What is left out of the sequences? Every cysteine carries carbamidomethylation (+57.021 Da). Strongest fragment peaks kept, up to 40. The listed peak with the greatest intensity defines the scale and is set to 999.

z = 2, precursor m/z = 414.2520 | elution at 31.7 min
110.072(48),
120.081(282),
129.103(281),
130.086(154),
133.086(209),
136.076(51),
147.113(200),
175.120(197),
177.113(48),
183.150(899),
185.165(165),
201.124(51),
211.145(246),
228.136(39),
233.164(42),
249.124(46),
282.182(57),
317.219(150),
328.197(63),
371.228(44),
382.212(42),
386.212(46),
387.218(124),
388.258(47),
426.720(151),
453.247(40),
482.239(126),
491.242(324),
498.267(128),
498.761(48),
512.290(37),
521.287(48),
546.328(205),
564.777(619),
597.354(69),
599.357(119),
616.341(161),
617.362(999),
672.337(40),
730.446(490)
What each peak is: {"y1-H2O": 129.103, "y1-NH3": 130.086, "y1": 147.113, "a2": 183.150, "b2": 211.145, "b3": 282.182, "y3": 317.219, "y4-NH3": 371.228, "y4": 388.258, "y6": 546.328, "y7-H2O": 599.357, "y7": 617.362, "y8": 730.446}
Best match: PLASAAGLK
Probability correct: 0.99
Modifications: none | Elemental formula: C37H66N10O11 | Monoisotopic mass: 826.4913 Da | Error: -2.2 ppm | Backbone bonds with an ion: 6 of 8 | Protein: DnaJ homolog subfamily B member 6 (DNAJB6, O75190) | Organism: Homo sapiens | Measured neutral mass: 826.489 Da

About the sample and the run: Source species: Homo sapiens. Note that fragmentation was by HCD.